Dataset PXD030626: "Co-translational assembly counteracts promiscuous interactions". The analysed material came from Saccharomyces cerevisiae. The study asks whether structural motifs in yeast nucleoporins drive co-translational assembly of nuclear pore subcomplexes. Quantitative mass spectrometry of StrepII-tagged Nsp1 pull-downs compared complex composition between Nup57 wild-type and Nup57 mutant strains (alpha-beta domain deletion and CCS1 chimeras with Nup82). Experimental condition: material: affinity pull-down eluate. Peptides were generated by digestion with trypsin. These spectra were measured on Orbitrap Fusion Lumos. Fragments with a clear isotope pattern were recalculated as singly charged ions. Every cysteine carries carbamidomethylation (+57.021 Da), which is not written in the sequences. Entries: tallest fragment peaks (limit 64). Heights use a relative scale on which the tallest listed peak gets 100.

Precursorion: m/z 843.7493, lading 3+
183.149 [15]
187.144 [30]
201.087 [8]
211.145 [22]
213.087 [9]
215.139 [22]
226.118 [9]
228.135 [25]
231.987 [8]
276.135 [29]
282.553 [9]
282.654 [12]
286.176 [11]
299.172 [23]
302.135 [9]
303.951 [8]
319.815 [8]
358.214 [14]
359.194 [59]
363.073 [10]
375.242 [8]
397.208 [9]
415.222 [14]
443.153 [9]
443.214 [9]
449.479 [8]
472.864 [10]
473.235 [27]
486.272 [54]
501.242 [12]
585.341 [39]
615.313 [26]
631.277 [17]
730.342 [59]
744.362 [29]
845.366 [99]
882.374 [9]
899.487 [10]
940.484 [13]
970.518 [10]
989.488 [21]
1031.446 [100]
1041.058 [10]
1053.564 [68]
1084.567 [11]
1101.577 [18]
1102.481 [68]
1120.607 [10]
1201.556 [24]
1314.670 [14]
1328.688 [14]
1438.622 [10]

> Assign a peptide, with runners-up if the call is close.
IGMAEEIVPLFQVAWN[+0.9840]DAANPDK
Chance of being right: 0.98

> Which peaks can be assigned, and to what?
183.149  int(PL-CO)
201.087  int(AE)
211.145  int(PL)
213.087  int(PD)
228.135  int(QV)
276.135  int(FQ)
299.172  int(QVA)
358.214  int(PLF)
359.194  y_3+
443.214  int(AEEI)
473.235  y_4+
486.272  int(PLFQ)
585.341  int(PLFQV)
615.313  y_6+
631.277  b_6+
730.342  y_7+
744.362  b_7+
845.366  y_8+
940.484  b_9+
1031.446  y_9+
1053.564  b_10+
1102.481  y_10+
1201.556  y_11+
1328.688  b_12+